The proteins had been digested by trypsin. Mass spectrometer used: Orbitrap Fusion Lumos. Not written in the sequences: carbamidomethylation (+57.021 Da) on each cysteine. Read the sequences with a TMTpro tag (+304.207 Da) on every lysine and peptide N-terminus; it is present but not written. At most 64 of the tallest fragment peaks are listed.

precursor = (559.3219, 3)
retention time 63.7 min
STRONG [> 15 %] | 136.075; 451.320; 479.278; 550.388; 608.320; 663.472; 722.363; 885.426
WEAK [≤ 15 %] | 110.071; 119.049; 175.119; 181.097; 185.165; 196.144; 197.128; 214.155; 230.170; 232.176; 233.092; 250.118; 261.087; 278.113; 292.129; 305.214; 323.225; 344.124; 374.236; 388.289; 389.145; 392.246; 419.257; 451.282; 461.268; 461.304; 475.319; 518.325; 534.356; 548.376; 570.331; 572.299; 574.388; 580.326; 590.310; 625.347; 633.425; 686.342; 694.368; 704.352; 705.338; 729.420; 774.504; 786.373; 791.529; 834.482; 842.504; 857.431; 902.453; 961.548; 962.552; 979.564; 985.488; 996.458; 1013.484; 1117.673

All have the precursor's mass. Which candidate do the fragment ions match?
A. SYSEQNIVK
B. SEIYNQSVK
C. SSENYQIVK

Choice C, SSENYQIVK.

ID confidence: secure, 99%
Fragment matches:
immonium Y: 136.075
internal-NY-CO: 250.118
internal-NY: 278.113
internal-YQ: 292.129
tag ion: 305.214
b1: 392.246
a2: 451.282
y1: 451.320
b2-H2O: 461.268
b2: 479.278
y2: 550.388
a3: 580.326
b3-H2O: 590.310
b3: 608.320
y3: 663.472
a4: 694.368
b4-H2O: 704.352
b4-NH3: 705.338
b4: 722.363
y4-NH3: 774.504
y4: 791.529
a5: 857.431
b5: 885.426
a6: 985.488
b6-NH3: 996.458
b6: 1013.484